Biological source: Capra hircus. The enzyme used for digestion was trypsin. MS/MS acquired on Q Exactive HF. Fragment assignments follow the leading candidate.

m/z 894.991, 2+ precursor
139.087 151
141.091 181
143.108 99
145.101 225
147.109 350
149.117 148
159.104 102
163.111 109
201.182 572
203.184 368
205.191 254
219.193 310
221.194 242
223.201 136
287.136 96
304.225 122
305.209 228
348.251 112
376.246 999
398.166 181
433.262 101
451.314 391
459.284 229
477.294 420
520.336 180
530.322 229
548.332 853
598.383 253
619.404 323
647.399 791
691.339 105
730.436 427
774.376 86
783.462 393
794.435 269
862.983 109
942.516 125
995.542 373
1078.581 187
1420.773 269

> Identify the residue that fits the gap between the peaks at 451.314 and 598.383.
Measured gap 147.069 versus residue mass 147.068: a match to phenylalanine (F).

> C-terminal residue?
Lysine (K)

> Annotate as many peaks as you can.
451.314 → y1
598.383 → y2
783.462 → y4
995.542 → y6
376.246 → b1
477.294 → b2
548.332 → b3
647.399 → b4
794.435 → b5
1078.581 → y7-CH4SO
459.284 → b2-H2O
530.322 → b3-H2O
730.436 → b5-CH4SO
942.516 → b7-CH4SO
348.251 → a1
520.336 → a3
619.404 → a4
862.983 → p-CH4SO++
398.166 → PDGQ internal
305.209 → whole tag

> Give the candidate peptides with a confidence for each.
#1 (itraq8)-ATAVM(ox)PDGQFK(itraq8) | firm

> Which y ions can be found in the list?
y1, y2, y4 and y6.

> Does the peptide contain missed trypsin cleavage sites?
None.

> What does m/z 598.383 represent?
Ion y2 is the peak at m/z 598.383: the last 2 residues (FK), charge 1+.

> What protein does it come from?
Peroxiredoxin-1 (A0A8C2XZ64), residues 17 to 27; the same sequence is also encoded elsewhere (other genes: 2).